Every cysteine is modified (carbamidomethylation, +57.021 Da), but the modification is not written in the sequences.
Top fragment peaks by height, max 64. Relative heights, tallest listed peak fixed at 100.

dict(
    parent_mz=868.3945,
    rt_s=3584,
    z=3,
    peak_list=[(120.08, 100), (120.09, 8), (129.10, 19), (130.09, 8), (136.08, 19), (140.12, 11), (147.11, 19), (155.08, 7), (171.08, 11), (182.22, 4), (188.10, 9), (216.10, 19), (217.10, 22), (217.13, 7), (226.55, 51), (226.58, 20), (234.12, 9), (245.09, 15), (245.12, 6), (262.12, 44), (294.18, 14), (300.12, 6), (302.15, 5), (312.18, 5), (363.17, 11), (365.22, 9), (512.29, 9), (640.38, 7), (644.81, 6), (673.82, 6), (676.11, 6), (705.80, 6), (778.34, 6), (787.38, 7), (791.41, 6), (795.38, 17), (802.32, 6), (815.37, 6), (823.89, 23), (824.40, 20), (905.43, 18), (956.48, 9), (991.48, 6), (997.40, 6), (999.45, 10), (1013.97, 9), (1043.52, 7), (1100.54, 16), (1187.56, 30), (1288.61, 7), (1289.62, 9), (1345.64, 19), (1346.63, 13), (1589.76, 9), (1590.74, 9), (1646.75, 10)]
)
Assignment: FNTNTSEYGPFGTSGSSNDKFAFK
Match probability: 0.99
Could also be: none
Chemical formula: C116H163N29O40; Share of listed intensity explained: 66%; Observed mass: 2602.162 Da; Order not shown by the fragments: F1-N2, N4-E7, P10-F11, S17-D19
Ions assigned:
120.08,F immonium
129.10,y(1)-H2O
130.09,y(1)-NH3
136.08,Y immonium
147.11,y(1)
155.08,int(GP)
188.10,int(NT-CO)
216.10,int(NT)
234.12,a(2)
245.09,b(2)-NH3
262.12,b(2)
294.18,y(2)
302.15,int(GPF)
312.18,y(5)-NH3++
363.17,b(3)
365.22,y(3)
512.29,y(4)
640.38,y(5)
644.81,y(12)++
795.38,y(15)++
815.37,y(16)-NH3++
823.89,y(16)++
905.43,y(17)++
956.48,y(8)
997.40,b(9)-NH3
1043.52,y(9)
1100.54,y(10)
1187.56,y(11)
1288.61,y(12)
1289.62,y(12) isotope
1345.64,y(13)
1589.76,y(15)

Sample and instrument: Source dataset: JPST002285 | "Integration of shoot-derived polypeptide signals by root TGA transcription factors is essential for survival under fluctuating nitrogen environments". The sample comes from Arabidopsis thaliana. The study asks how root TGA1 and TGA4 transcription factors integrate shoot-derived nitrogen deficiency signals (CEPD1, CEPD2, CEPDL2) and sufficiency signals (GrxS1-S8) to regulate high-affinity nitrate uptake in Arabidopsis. The digest was prepared with trypsin. Spectra were recorded on Orbitrap Exploris 480 using HCD fragmentation.